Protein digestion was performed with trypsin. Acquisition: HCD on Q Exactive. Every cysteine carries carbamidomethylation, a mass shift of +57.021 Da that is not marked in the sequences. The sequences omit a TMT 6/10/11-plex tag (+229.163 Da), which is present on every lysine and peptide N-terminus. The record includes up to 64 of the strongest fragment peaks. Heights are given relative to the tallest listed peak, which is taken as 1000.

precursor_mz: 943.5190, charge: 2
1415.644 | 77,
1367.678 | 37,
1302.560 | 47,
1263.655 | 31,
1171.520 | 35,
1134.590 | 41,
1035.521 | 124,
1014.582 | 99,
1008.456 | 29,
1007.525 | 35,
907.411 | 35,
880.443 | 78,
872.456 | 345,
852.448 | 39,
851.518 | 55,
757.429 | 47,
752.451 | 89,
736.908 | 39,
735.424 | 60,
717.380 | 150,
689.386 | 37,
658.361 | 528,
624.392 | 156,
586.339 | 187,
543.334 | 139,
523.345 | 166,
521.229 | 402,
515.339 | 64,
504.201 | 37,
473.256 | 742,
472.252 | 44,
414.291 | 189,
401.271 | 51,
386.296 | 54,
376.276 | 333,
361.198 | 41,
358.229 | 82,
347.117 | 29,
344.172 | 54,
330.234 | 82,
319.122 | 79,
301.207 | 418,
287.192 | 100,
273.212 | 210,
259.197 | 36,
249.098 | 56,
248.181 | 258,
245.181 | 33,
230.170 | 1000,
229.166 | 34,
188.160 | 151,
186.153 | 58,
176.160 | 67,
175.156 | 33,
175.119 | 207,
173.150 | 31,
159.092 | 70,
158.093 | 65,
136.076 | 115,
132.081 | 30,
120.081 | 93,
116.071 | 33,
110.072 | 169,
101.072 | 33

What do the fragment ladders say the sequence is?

Neutral mass 1885.023 Da (precursor m/z 943.5190, 2+).

y series, read from the C-terminus, starting from water plus a proton (19.018):
y1 376.276: +357.258 = K(+229.16)
y2 523.345: +147.069 = F
y3 624.392: +101.047 = T
y4 752.451: +128.059 = Q
y5 851.518: +99.067 = V
y6 1014.582: +163.064 = Y
MH+ - last y ion: 871.45 = an open gap

The b ions, taken from the N-terminus, build up from a proton (1.007):
b1 301.207: +300.200 = A with the terminal +229.16
b2 414.291: +113.084 = L/I
b3 543.334: +129.043 = E
b4 658.361: +115.027 = D
b5 757.429: +99.068 = V
b6 872.456: +115.027 = D
b7 1035.521: +163.065 = Y
b8 1134.590: +99.069 = V

Sequence matched: ALEDVDYVQTFK (theoretical mass 1885.024 Da). Telling L from I takes more than these masses.

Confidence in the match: firm
Peaks accounted for: 376.276 -> y1 | 523.345 -> y2 | 624.392 -> y3 | 752.451 -> y4 | 851.518 -> y5 | 1014.582 -> y6 | 301.207 -> b1 | 414.291 -> b2 | 543.334 -> b3 | 658.361 -> b4 | 757.429 -> b5 | 872.456 -> b6 | 1035.521 -> b7 | 1134.590 -> b8 | 735.424 -> y4-NH3 | 273.212 -> a1 | 386.296 -> a2 | 515.339 -> a3 | 1007.525 -> a7 | 101.072 -> imm. Q | 120.081 -> imm. F | 136.076 -> imm. Y | 230.170 -> cleaved tag